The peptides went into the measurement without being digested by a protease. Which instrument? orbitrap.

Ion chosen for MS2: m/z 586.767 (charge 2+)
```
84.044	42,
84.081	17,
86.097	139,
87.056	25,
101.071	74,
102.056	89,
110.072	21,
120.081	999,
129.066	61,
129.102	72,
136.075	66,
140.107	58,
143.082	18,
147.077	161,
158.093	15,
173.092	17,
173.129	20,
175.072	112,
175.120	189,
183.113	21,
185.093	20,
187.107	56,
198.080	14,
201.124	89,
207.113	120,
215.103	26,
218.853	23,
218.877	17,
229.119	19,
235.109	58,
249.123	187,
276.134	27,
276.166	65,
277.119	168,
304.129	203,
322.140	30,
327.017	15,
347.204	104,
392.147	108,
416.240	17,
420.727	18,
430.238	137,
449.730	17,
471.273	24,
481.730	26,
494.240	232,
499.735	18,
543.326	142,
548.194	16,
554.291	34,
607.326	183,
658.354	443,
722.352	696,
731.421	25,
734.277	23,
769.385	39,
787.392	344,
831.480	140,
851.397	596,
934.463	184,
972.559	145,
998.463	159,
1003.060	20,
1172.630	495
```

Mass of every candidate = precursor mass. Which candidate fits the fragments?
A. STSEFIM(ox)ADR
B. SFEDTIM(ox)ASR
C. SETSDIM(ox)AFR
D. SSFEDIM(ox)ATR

Answer: D (SSFEDIM(ox)ATR). Count of matched b and y ions: 1 for A, 2 for B, 1 for C and 11 for D.

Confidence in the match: 0.99
Identified fragments:
* 175.120 = y1
* 276.166 = y2
* 347.204 = y3
* 494.240 = y4
* 607.326 = y5
* 722.352 = y6
* 851.397 = y7
* 998.463 = y8
* 499.735 = y8(2+)
* 175.072 = b2
* 322.140 = b3
* 158.093 = y1-17
* 543.326 = y5-64
* 658.354 = y6-64
* 787.392 = y7-64
* 934.463 = y8-64
* 304.129 = b3-18
* 147.077 = a2
* 173.092 = int. AT
* 201.124 = int. DI-28
* 207.113 = int. SF-28
* 229.119 = int. DI
* 235.109 = int. SF
* 249.123 = int. FE-28
* 277.119 = int. FE
* 392.147 = int. FED
* 84.044 = imm E-18
* 86.097 = imm L/I
* 102.056 = imm E
* 120.081 = imm F